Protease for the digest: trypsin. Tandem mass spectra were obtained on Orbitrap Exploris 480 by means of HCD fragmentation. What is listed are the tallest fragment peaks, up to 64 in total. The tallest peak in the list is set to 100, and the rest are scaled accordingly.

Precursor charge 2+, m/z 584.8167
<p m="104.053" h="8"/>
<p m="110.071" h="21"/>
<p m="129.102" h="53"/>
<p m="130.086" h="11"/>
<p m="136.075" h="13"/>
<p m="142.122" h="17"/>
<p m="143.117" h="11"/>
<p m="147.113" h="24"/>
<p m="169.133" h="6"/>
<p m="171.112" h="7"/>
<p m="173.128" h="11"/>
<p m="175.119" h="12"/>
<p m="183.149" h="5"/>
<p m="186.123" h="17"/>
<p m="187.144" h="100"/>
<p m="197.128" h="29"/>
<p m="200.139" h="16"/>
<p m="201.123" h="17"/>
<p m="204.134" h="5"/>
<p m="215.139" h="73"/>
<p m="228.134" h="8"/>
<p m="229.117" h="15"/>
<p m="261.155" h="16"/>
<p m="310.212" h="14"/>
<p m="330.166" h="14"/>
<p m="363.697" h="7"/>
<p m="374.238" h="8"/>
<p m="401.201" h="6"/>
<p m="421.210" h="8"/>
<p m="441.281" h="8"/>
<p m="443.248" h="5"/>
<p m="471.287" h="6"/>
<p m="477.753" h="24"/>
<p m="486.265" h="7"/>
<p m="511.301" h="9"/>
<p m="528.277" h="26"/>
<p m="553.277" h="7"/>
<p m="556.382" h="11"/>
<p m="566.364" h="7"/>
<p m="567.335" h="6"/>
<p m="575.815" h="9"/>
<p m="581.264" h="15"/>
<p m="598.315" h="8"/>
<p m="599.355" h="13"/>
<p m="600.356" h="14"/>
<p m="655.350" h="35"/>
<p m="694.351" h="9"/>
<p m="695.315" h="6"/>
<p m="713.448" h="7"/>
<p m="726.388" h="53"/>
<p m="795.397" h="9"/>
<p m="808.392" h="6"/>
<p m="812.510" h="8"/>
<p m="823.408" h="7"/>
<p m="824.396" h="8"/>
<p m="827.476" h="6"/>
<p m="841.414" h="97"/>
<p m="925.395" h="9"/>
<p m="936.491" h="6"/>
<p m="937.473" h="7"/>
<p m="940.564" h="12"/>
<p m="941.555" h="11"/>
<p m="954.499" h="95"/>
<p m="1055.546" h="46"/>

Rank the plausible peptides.
1. ITLDAGSHLNK (99%)

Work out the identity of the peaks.
imm H 110.071 | y(1)-H2O 129.102 | y(1)-NH3 130.086 | y(1) 147.113 | a(2) 187.144 | b(2)-H2O 197.128 | int(LN-CO) 200.139 | int(LD-CO) 201.123 | b(2) 215.139 | int(LN) 228.134 | int(LD) 229.117 | y(2) 261.155 | b(3)-H2O 310.212 | int(TLD) 330.166 | y(7)++ 363.697 | y(3) 374.238 | int(TLDA) 401.201 | y(8)++ 421.210 | b(4) 443.248 | y(9)++ 477.753 | y(4) 511.301 | y(10)++ 528.277 | parent-H2O++ 575.815 | y(6) 655.350 | y(7) 726.388 | b(8) 795.397 | y(8)-H2O 823.408 | y(8)-NH3 824.396 | y(8) 841.414 | y(9)-H2O 936.491 | y(9)-NH3 937.473 | y(9) 954.499 | y(10) 1055.546

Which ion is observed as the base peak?
m/z 187.144 is a(2): the first 2 residues (IT), charge 1+, minus CO.

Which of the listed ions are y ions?
y1, y2, y3, y4, y6, y7, y8, y9 and y10.